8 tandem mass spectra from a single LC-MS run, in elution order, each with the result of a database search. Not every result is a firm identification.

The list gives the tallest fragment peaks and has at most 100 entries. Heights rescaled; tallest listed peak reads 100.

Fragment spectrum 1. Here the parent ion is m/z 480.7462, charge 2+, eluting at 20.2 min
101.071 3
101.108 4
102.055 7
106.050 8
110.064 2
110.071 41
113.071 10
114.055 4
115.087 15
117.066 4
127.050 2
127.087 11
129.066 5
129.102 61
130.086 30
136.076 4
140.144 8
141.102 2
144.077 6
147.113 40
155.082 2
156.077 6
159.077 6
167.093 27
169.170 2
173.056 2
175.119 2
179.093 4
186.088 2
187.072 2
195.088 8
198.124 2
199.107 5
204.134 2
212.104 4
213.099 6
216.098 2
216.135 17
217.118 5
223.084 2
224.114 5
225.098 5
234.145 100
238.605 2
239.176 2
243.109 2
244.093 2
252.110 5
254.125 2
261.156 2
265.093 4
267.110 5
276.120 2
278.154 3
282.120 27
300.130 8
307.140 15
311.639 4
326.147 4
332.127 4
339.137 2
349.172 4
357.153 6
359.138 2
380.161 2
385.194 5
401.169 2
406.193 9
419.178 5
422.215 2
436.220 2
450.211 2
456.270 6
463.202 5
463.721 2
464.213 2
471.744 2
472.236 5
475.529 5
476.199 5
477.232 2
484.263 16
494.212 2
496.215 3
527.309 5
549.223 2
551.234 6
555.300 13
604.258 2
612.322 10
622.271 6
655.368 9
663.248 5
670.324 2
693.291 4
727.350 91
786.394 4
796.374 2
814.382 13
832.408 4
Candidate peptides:
#1 [+57.0215]-RGNVAGDSK - uncertain, 60%
Fragment annotation: {"101.071": "int(AG-CO)", "101.108": "K immonium", "129.066": "int(AG)", "129.102": "y1-H2O", "130.086": "y1-NH3", "147.113": "y1", "173.056": "int(GD)", "195.088": "y4-NH3²⁺", "216.135": "y2-H2O", "217.118": "y2-NH3", "234.145": "y2", "244.093": "int(AGD)", "254.125": "b2-NH3", "278.154": "b5²⁺", "349.172": "y3", "385.194": "b3", "406.193": "y4", "456.270": "a4", "471.744": "prec-H2O²⁺", "472.236": "prec-NH3²⁺", "477.232": "y5", "484.263": "b4", "527.309": "a5", "555.300": "b5", "612.322": "b6", "727.350": "b7", "796.374": "b8-H2O", "814.382": "b8"}

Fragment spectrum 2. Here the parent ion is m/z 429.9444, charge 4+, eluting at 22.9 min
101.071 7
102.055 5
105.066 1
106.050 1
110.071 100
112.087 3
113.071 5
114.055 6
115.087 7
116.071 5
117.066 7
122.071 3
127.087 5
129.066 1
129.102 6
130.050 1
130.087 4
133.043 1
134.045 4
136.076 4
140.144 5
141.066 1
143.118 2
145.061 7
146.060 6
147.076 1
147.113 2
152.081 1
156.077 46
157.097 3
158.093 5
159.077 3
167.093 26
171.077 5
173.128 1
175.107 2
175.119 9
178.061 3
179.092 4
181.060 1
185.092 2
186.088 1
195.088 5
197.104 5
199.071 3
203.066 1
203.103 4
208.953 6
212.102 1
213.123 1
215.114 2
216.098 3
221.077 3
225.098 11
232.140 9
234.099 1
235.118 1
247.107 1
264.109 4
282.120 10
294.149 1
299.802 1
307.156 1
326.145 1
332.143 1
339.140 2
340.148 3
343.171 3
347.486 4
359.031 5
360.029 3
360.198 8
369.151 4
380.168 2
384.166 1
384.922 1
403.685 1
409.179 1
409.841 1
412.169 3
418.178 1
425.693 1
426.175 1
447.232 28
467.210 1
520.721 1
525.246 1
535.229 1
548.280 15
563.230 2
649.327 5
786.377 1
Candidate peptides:
#1 SGHSGSH[+57.0215]HSHTTSQGR - outside chance, 25%
#2 SGHSGSHH[+57.0215]SHTTSQGR - outside chance, 25%
#3 SGHSGSHHSH[+57.0215]TTSQGR - outside chance, 10%
Fragment annotation, taking the likeliest candidate: {"101.071": "Q immonium", "110.071": "H immonium", "112.087": "R-NH3 immonium", "117.066": "a2", "145.061": "b2", "158.093": "y1-NH3", "167.093": "int(GH-CO)", "175.107": "int(TT-CO)", "175.119": "y1", "185.092": "int(TT-H2O)", "186.088": "int(QG)", "195.088": "int(GH)", "197.104": "int(HS-CO)", "203.103": "int(TT)", "215.114": "y2-NH3", "216.098": "int(SQ)", "225.098": "int(HS)", "232.140": "y2", "264.109": "b3-H2O", "282.120": "b3", "326.145": "int(SHT)", "339.140": "int(GSH[+57.0215])", "343.171": "y3-NH3", "360.198": "y3", "369.151": "b4", "426.175": "b5", "447.232": "y4", "548.280": "y5", "649.327": "y6", "786.377": "y7"}

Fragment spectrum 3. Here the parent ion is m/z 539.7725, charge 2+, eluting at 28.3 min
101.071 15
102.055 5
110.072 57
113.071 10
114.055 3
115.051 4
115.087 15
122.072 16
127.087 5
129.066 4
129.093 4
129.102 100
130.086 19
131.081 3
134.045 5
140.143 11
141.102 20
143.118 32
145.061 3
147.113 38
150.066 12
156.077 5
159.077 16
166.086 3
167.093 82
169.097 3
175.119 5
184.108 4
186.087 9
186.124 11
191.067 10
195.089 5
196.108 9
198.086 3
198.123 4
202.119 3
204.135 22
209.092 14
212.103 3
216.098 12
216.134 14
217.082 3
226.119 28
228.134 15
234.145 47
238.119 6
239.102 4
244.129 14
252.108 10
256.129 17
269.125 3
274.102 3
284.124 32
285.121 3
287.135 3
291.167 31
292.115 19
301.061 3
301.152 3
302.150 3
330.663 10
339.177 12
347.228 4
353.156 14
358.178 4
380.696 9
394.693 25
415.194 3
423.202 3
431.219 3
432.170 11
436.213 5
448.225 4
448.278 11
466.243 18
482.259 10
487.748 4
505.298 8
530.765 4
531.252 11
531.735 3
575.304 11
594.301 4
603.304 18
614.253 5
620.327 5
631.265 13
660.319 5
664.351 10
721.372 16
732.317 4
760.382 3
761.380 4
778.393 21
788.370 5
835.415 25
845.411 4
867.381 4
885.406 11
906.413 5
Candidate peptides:
#1 DK[+57.0215]NTDTLSK - outside chance, 30%
#2 DKNTD[+57.0215]TLSK - outside chance, 25%
#3 [+57.0215]-DKNTDTLSK - outside chance, 15%
Fragment annotation, taking the likeliest candidate: {"129.102": "y1-H2O", "130.086": "y1-NH3", "147.113": "y1", "216.134": "y2-H2O", "234.145": "y2", "284.124": "b2-NH3", "301.152": "b2", "347.228": "y3", "380.696": "y7-H2O²⁺", "415.194": "b3", "423.202": "b7²⁺", "432.170": "int(NTDT)", "448.278": "y4", "482.259": "y8²⁺", "530.765": "prec-H2O²⁺", "531.252": "prec-NH3²⁺", "631.265": "b5", "664.351": "y6", "732.317": "b6", "760.382": "y7-H2O", "778.393": "y7", "845.411": "b7"}

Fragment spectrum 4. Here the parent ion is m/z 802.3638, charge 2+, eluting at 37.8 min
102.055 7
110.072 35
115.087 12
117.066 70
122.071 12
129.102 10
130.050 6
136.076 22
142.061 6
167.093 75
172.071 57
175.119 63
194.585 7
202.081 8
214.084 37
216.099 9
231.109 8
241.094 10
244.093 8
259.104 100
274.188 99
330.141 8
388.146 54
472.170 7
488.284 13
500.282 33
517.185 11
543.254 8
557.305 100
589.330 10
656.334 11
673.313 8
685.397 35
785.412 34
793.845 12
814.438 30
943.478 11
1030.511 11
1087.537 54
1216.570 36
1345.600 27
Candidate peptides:
#1 [+57.0215]-SNEEGSEEKGPEVR - favoured, 75%
Fragment annotation: {"102.055": "E immonium", "117.066": "a1", "175.119": "y1", "216.099": "int(NE-CO)", "231.109": "a2", "241.094": "b2-H2O", "244.093": "int(NE)", "259.104": "b2", "274.188": "y2", "388.146": "b3", "500.282": "y4", "517.185": "b4", "557.305": "y5", "673.313": "y12²⁺", "685.397": "y6", "793.845": "prec-NH3²⁺", "814.438": "y7", "943.478": "y8", "1030.511": "y9", "1087.537": "y10", "1216.570": "y11", "1345.600": "y12"}

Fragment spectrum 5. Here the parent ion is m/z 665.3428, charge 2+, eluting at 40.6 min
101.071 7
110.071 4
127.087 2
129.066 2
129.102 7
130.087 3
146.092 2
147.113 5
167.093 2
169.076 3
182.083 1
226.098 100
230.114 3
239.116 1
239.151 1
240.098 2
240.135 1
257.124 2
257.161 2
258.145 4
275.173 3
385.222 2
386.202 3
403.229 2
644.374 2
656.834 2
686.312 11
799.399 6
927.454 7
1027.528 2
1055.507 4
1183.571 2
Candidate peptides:
#1 RVEE[+57.0215]DIQQQK - outside chance, 25%
#2 [+57.0215]-RVEEDIQQQK - outside chance, 20%
#3 RVE[+57.0215]EDIQQQK - outside chance, 15%
#4 RVEED[+57.0215]IQQQK - outside chance, 10%
Fragment annotation, taking the likeliest candidate: {"101.071": "Q immonium", "129.102": "y1-H2O", "130.087": "y1-NH3", "147.113": "y1", "239.151": "b2-NH3", "257.161": "y2-H2O", "258.145": "y2-NH3", "275.173": "y2", "385.222": "b3", "386.202": "y3-NH3", "403.229": "y3", "644.374": "y5", "656.834": "prec-NH3²⁺", "686.312": "b5", "799.399": "b6", "927.454": "b7", "1055.507": "b8", "1183.571": "b9"}

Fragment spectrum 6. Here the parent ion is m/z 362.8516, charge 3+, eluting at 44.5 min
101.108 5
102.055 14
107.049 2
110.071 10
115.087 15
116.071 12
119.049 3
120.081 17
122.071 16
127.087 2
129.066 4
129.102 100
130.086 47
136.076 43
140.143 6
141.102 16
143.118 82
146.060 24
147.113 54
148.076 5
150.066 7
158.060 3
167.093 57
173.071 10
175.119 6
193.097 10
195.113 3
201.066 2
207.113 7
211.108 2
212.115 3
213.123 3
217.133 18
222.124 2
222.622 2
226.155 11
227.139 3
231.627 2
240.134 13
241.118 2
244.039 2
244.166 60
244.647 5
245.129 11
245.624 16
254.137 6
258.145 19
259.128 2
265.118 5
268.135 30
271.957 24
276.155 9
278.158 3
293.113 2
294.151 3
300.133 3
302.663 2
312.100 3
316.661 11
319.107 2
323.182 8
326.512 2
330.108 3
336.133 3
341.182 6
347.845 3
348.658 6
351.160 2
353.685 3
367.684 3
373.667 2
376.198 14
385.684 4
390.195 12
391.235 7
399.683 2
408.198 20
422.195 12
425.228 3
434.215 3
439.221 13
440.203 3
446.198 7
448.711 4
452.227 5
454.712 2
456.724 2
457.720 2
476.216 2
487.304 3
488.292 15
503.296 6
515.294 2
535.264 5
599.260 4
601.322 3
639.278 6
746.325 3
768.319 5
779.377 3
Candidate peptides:
#1 [+57.0215]-HKEM[+15.9949]PFPK - uncertain, 55%
#2 H[+57.0215]KEM[+15.9949]PFPK - outside chance, 15%
Fragment annotation, taking the likeliest candidate: {"101.108": "K immonium", "102.055": "E immonium", "110.071": "H immonium", "120.081": "F immonium", "129.102": "y1-H2O", "130.086": "y1-NH3", "147.113": "y1", "167.093": "a1", "226.155": "y2-H2O", "227.139": "y2-NH3", "244.166": "y2", "244.647": "y4²⁺", "300.133": "b4²⁺", "323.182": "b2", "348.658": "b5²⁺", "391.235": "y3", "422.195": "b6²⁺", "434.215": "b3-H2O", "452.227": "b3", "488.292": "y4", "535.264": "b4-CH4SO", "599.260": "b4"}

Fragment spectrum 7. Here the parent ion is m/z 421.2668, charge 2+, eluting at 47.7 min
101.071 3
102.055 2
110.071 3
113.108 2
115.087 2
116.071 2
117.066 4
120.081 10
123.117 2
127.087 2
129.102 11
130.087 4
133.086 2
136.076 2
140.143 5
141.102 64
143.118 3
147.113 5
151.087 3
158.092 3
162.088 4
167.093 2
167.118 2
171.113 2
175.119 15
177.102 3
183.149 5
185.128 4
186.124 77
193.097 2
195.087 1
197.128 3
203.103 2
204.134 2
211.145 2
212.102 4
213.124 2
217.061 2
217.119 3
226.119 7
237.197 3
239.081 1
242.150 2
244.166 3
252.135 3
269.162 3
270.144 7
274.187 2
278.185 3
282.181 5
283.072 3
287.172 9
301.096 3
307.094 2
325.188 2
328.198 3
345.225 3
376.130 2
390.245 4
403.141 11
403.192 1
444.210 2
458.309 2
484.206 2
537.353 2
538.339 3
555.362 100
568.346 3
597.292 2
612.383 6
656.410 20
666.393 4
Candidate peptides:
#1 [+57.0215]-KTPIAVR - favoured, 70%
#2 K[+57.0215]TPIAVR - outside chance, 20%
Protein: Catalase (CAT, P04040)
Fragment annotation, taking the likeliest candidate: {"143.118": "int(AV-CO)", "158.092": "y1-NH3", "171.113": "int(AV)", "175.119": "y1", "183.149": "int(PI-CO)", "185.128": "int(IA)", "186.124": "b1", "211.145": "int(PI)", "269.162": "b2-H2O", "270.144": "b2-NH3", "274.187": "y2", "278.185": "y5²⁺", "282.181": "int(PIA)", "287.172": "b2", "328.198": "y3-NH3", "345.225": "y3", "458.309": "y4", "538.339": "y5-NH3", "555.362": "y5", "568.346": "b5", "656.410": "y6"}

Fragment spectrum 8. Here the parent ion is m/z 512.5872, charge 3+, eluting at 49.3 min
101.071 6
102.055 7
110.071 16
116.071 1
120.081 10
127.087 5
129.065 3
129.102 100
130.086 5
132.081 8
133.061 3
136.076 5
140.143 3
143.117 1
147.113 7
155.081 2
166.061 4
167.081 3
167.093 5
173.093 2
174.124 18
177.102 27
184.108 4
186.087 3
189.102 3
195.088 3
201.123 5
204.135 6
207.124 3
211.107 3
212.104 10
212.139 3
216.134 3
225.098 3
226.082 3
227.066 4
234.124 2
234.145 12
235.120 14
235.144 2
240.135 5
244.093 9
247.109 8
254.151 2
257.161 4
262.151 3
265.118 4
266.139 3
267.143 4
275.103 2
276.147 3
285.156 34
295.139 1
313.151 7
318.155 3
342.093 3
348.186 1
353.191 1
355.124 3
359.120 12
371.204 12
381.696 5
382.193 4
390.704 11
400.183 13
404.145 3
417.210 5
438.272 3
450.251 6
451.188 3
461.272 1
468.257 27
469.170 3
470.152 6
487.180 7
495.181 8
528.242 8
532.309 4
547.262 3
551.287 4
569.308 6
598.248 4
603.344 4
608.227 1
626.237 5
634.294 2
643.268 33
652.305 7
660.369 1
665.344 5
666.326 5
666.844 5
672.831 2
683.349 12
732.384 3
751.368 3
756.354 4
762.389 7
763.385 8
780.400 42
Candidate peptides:
#1 [+57.0215]-VQDQDLPNTPHSK - favoured, 75%
Fragment annotation: {"101.071": "Q immonium", "110.071": "H immonium", "129.102": "a1", "130.086": "y1-NH3", "147.113": "y1", "177.102": "y3-H2O²⁺", "184.108": "int(PN-CO)", "207.124": "int(PH-CO)", "212.104": "int(PN)", "216.134": "y2-H2O", "225.098": "int(HS)", "234.145": "y2", "235.120": "int(PH)", "244.093": "int(QD)", "257.161": "a2", "267.143": "b2-H2O", "285.156": "b2", "295.139": "int(PNT-H2O)", "313.151": "int(PNT)", "353.191": "y3-H2O", "359.120": "int(DQD)", "371.204": "y3", "381.696": "y7-H2O²⁺", "382.193": "y7-NH3²⁺", "390.704": "y7²⁺", "400.183": "b3", "450.251": "y4-H2O", "468.257": "y4", "487.180": "int(QDQD)", "528.242": "b4", "547.262": "int(PNTPH)", "569.308": "y5", "626.237": "b5-NH3", "634.294": "int(PNTPHS)", "643.268": "b5", "665.344": "y6-H2O", "666.326": "y6-NH3", "683.349": "y6", "756.354": "b6", "762.389": "y7-H2O", "780.400": "y7"}

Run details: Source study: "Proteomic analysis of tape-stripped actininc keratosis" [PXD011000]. The sample comes from Homo sapiens. Peptides were produced with trypsin as the protease. Instrument: Q Exactive, HCD.